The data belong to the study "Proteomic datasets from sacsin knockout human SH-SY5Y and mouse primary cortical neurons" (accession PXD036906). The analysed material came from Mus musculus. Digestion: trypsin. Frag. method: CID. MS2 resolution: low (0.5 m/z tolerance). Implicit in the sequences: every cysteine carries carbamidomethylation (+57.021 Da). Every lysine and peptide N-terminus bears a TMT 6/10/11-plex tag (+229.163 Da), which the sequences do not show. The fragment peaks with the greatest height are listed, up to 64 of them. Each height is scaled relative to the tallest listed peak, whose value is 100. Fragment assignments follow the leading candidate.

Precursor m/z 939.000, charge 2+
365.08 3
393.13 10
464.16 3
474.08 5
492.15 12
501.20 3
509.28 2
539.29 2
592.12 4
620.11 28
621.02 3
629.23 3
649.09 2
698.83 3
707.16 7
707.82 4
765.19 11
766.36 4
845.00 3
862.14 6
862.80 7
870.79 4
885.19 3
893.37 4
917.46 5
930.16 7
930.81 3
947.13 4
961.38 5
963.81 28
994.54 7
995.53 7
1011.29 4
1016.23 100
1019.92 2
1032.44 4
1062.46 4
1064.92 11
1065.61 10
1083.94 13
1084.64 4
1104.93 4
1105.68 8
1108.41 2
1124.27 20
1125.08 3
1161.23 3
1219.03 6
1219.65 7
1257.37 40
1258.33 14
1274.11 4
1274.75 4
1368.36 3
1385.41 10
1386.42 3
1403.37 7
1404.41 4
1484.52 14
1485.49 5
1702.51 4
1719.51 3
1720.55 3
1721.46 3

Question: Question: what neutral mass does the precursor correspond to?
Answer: The value is 1875.985 Da, the product of (m/z − 1.00728) and 2.

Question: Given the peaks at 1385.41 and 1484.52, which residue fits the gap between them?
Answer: It works out to 99.11, which fits valine (V) (residue mass 99.07).

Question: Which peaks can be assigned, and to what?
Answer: a1 at 365.08, b1 at 393.13, a2 at 464.16, b2 at 492.15, a3 at 592.12, b3 at 620.11, b3 13C at 621.02, y10++ at 629.23, b6-NH3 at 885.19, y8 at 1032.44, b7 at 1062.46, b8 at 1161.23, y10 at 1257.37, y10 13C at 1258.33, y11-NH3 at 1368.36, y11 at 1385.41, b10 at 1403.37, b10 13C at 1404.41, y12 at 1484.52, y12 13C at 1485.49, b12 at 1702.51

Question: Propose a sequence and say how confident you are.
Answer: YVQPQGCVLEWIR, probability 0.99

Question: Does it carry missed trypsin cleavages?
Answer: It has none.

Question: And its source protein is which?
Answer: Putative phospholipase B-like 2 (Plbd2, Q3TCN2), residues 341 to 353.